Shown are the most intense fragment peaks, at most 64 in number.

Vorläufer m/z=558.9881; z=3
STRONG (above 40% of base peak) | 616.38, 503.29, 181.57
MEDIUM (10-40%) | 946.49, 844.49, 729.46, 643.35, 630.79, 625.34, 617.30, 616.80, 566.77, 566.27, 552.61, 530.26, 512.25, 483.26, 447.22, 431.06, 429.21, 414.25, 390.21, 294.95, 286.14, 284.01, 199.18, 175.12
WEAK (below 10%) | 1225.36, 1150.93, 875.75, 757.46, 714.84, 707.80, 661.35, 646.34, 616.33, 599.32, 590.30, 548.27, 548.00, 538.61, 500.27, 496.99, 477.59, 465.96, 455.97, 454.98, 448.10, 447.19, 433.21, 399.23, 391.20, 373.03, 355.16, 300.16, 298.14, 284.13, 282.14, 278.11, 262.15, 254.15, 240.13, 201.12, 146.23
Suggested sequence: EFK(ac)TIK(ac)DLIIQSR
P(correct): 75%
Not ruled out: something else [25%]
Observed mass: 1673.942 Da
Peak assignments: y1 175.12, y2 262.15, y3 390.21, internal-IK(ac)D 399.23, b3-H2O 429.21, b3 447.22, internal-TIK(ac)D 500.27, y4 503.29, b4-H2O 530.26, b4 548.27, y5 616.38, b5-H2O 643.35, b5 661.35, y6 729.46, y7 844.49, b7 946.49

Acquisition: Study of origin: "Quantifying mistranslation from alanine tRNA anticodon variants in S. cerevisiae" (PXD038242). The sample was prepared from Saccharomyces cerevisiae. Digestion enzyme: trypsin. Mass spectrometer Orbitrap Eclipse, fragmentation HCD.